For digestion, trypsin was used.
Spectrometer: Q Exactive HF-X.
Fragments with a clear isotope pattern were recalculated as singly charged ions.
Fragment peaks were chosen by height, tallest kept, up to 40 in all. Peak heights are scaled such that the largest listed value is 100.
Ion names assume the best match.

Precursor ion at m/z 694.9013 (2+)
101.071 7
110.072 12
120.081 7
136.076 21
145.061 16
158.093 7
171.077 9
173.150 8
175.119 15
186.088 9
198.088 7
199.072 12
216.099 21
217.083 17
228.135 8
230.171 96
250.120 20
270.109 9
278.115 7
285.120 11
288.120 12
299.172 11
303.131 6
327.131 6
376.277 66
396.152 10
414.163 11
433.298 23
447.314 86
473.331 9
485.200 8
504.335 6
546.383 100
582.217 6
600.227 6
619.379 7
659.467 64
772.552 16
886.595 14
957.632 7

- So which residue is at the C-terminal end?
  Lysine, written K.

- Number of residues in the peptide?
  12 residues.

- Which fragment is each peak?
  y1 +K[TMT6plex] = 376.277 | y2 +A = 447.314 | y3 +V = 546.383 | y4 +I = 659.467 | y5 +L = 772.552 | y6 +N = 886.595 | y7 +A = 957.632 | b2 +SG = 145.061 | b3 +A = 216.099 | b4 +S = 303.131 | b3-H2O = 198.088 | b4-H2O = 285.120 | b5-H2O = 414.163 | b6-H2O = 485.200 | b7-NH3 = 600.227 | internal AN-CO = 158.093 | internal AN = 186.088 | internal SE-H2O = 199.072 | internal SE = 217.083 | internal NL = 228.135 | internal ASE-H2O = 270.109 | internal ASE = 288.120 | internal ANL = 299.172 | cleaved tag = 230.171

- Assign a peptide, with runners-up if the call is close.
  SGASEANLIVAK[TMT6plex] (very strong)

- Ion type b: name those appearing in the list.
  b2, b3 and b4.

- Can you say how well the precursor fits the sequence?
  The m/z should be 694.9010 in theory, so the error is +0.5 ppm.

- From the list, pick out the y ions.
  y1, y2, y3, y4, y5, y6 and y7.

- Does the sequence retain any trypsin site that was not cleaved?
  There are none.